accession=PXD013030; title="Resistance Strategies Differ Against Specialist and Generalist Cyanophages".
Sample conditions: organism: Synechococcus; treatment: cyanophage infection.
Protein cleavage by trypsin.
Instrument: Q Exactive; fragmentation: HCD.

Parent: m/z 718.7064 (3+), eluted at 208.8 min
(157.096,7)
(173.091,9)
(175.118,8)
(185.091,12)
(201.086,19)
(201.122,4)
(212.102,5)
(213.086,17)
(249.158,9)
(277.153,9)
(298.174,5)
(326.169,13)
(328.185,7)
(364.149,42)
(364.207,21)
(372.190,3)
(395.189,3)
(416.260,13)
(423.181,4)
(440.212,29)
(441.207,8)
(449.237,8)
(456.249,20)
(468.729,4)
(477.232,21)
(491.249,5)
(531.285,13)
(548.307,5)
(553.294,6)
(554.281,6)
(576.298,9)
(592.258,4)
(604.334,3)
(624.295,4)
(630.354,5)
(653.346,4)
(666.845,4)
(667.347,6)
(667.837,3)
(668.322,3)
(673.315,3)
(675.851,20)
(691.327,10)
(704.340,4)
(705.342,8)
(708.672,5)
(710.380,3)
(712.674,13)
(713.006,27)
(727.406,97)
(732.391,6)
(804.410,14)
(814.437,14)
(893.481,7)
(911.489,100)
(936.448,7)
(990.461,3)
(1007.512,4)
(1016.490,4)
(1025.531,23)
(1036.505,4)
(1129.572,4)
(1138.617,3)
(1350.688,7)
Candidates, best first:
1. AEYLVDLPDINPSPVDLQR 99%
Molecular formula: C96H152N24O32
Intensity explained: 83%
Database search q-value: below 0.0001
Precursor neutral mass: 2153.097 Da
Residues the ladder does not order: A1-E2, P8-D9, L17-Q18
Identified fragments: 911.489 -> y8 | 727.406 -> y6 | 364.149 -> b3 | 440.212 -> internal-PDIN | 1025.531 -> y9 | 364.207 -> y6²⁺ | 477.232 -> b4 | 675.851 -> y12²⁺ | 456.249 -> y8²⁺ | 201.086 -> b2 | 213.086 -> internal-PD | 804.410 -> b7 | 814.437 -> y7 | 531.285 -> y4 | 416.260 -> y3 | 326.169 -> internal-DLP | 185.091 -> internal-PS | 691.327 -> b6 | 173.091 -> a2 | 277.153 -> internal-YL | 576.298 -> b5 | 249.158 -> internal-YL-CO | 175.118 -> y1 | 449.237 -> a4 | 157.096 -> internal-PS-CO | 1350.688 -> y12 | 328.185 -> internal-LVD | 893.481 -> y8-H2O | 732.391 -> y13²⁺ | 667.347 -> y12-H2O²⁺ isotope | 553.294 -> internal-PVDLQ | 630.354 -> y5 | 491.249 -> internal-YLVD | 548.307 -> a5 | 212.102 -> internal-NP | 666.845 -> y12-H2O²⁺ | 1016.490 -> b9 | 1129.572 -> b10 | 624.295 -> internal-PDINPS | 1138.617 -> y10 | 710.380 -> y6-NH3 | 673.315 -> b6-H2O